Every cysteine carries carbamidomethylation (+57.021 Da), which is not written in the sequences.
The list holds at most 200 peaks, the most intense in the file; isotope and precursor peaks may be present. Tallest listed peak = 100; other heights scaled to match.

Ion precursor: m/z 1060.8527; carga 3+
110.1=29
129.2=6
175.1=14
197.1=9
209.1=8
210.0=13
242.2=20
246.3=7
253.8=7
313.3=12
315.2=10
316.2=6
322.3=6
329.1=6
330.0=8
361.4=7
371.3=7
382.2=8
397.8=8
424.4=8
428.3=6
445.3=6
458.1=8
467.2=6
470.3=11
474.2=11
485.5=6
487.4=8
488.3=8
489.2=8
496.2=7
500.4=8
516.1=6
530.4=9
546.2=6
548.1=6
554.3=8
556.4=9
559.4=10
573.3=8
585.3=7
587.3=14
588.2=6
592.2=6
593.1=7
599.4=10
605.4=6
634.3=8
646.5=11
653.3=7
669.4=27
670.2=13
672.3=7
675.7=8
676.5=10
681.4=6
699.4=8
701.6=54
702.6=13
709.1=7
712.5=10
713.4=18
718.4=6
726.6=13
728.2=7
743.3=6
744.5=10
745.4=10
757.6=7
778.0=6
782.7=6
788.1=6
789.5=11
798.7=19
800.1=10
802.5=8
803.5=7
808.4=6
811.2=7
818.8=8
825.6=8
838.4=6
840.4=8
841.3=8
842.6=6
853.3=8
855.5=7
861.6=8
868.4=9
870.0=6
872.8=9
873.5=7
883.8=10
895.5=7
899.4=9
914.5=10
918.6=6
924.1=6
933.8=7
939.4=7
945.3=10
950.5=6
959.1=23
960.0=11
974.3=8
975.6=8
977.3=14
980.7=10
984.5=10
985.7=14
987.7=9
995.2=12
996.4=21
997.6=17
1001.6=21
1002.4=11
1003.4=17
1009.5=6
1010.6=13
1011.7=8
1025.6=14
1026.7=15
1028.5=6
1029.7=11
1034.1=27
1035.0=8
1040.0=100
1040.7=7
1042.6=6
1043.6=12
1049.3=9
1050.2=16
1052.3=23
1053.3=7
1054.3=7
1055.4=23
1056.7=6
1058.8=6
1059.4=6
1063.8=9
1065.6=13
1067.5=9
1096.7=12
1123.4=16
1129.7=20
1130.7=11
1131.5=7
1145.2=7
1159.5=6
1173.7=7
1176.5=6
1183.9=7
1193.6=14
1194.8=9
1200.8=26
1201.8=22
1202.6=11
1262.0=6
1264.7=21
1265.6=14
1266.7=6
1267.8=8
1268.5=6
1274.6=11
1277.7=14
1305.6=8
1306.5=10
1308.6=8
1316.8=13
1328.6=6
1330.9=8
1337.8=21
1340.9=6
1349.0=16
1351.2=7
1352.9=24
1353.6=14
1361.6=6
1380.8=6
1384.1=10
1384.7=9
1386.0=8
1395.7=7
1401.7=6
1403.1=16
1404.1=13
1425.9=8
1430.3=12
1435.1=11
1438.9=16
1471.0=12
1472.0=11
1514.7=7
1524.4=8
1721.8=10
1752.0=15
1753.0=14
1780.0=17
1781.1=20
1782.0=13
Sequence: AAVATASGAQRPAEANEALHAQEQSQSLM[Oxidation]AR [99%]
Molecular formula: C129H214N44O48S; Monoisotopic mass: 3179.5378 Da; Intensity explained: 18%; Backbone bonds with an ion: 15 of 30; Organism: Toxoplasma gondii
Fragment annotation:
y(1)	175.1
y(2)	246.3
y(7)	808.4
y(9)	1065.6
y(10)	1193.6
y(11)	1264.7
y(12)	1401.7
y(12)^2	701.6
y(13)	1514.7
y(25)^2	1349.0
y(27)^2	1435.1
b(3)	242.2
b(4)	313.3
b(6)	485.5
b(11)	984.5
b(15)	1352.9
b(17)^2	798.7
b(19)	1780.0
b(20)^2	959.1
b(22)^2	1058.8
b(23)^2	1123.4
y(8)-H2O	918.6
immonium H	110.1
y(10) M+1	1194.8
y(11) M+1	1265.6
b(19) M+1	1781.1

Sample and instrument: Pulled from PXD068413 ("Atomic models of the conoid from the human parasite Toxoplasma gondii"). Source species: Toxoplasma gondii. Enzyme used for proteolysis: trypsin. The instrument used was Orbitrap Eclipse. Fragment masses are of low resolution, good to about 0.5 m/z.